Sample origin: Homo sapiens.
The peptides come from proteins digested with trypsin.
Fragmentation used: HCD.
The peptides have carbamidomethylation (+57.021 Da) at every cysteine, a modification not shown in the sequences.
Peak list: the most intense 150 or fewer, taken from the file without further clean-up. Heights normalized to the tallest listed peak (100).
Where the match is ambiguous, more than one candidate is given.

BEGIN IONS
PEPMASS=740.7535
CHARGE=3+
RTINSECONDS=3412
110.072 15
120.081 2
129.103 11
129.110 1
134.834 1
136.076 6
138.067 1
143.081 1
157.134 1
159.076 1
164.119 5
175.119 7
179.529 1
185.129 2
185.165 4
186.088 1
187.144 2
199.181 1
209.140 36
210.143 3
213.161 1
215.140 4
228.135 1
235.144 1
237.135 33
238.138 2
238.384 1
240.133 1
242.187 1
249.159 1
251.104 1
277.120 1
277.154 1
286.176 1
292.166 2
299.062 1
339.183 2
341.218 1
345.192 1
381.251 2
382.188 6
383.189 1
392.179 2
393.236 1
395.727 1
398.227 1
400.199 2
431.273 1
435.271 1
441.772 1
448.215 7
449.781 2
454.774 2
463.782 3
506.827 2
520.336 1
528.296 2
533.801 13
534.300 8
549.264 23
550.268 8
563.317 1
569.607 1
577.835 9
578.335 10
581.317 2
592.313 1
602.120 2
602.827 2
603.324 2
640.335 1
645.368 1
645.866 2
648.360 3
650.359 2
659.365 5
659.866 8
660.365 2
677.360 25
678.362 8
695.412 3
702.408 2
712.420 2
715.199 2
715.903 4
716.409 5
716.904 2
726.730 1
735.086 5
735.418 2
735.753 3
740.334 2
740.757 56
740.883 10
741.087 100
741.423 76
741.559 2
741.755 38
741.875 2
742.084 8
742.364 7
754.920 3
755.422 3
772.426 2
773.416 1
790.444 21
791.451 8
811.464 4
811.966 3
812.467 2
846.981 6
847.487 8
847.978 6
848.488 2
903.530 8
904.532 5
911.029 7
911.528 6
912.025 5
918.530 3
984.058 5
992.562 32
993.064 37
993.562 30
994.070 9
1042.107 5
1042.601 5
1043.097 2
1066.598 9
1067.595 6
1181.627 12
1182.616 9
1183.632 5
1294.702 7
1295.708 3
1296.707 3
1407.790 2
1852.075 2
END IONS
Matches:
1. HVYKALTLLDYLIKTGSER (low)
2. HVYKALTLLDYLLKTGSER (low)
Leucine and isoleucine cannot be told apart here.
Interpreted peaks for the first candidate: 110.072 (immonium H), 136.076 (immonium Y), 157.134 (internal AL-CO), 159.076 (internal TG), 175.119 (y1), 185.129 (internal AL), 187.144 (internal LT-CO), 209.140 (a2), 210.143 (a2 M+1), 215.140 (internal LT), 237.135 (b2), 238.138 (b2 M+1), 242.187 (internal IK), 249.159 (internal YL-CO), 277.154 (internal YL), 286.176 (internal ALT), 292.166 (internal YK), 339.183 (y6 2+), 382.188 (b3-H2O), 383.189 (b3-H2O M+1), 395.727 (y7 2+), 398.227 (b7-H2O 2+), 400.199 (b3), 448.215 (y4), 454.774 (b8-H2O 2+), 463.782 (b8 2+), 528.296 (b4), 533.801 (y9 2+), 534.300 (y9 2+ M+1), 549.264 (y5), 550.268 (y5 M+1), 577.835 (b10 2+), 578.335 (b10 2+ M+1), 581.317 (b5-H2O), 650.359 (b11-H2O 2+), 659.365 (b11 2+), 677.360 (y6), 678.362 (y6 M+1), 712.420 (b6), 715.903 (b12 2+), 716.409 (b12 2+ M+1), 735.086 (prec-NH3 3+), 735.418 (prec-NH3 3+ M+1), 735.753 (prec-NH3 3+ M+2), 740.757 (prec 3+), 741.087 (prec 3+ M+1), 741.423 (prec 3+ M+2), 741.755 (prec 3+ M+3), 754.920 (y13 2+), 755.422 (y13 2+ M+1), 772.426 (y7-H2O), 773.416 (y7-NH3), 790.444 (y7), 791.451 (y7 M+1), 811.464 (y14 2+), 811.966 (y14 2+ M+1), 812.467 (y14 2+ M+2), 846.981 (y15 2+), 847.487 (y15 2+ M+1), 903.530 (y8), 904.532 (y8 M+1), 911.029 (y16 2+), 911.528 (y16 2+ M+1), 912.025 (y16 2+ M+2), 984.058 (y17-NH3 2+), 992.562 (y17 2+), 993.064 (y17 2+ M+1), 993.562 (y17 2+ M+2), 994.070 (y17 2+ M+3), 1042.107 (y18 2+), 1042.601 (y18 2+ M+1), 1043.097 (y18 2+ M+2), 1066.598 (y9), 1067.595 (y9 M+1), 1181.627 (y10), 1294.702 (y11), 1295.708 (y11 M+1), 1296.707 (y11 M+2), 1407.790 (y12)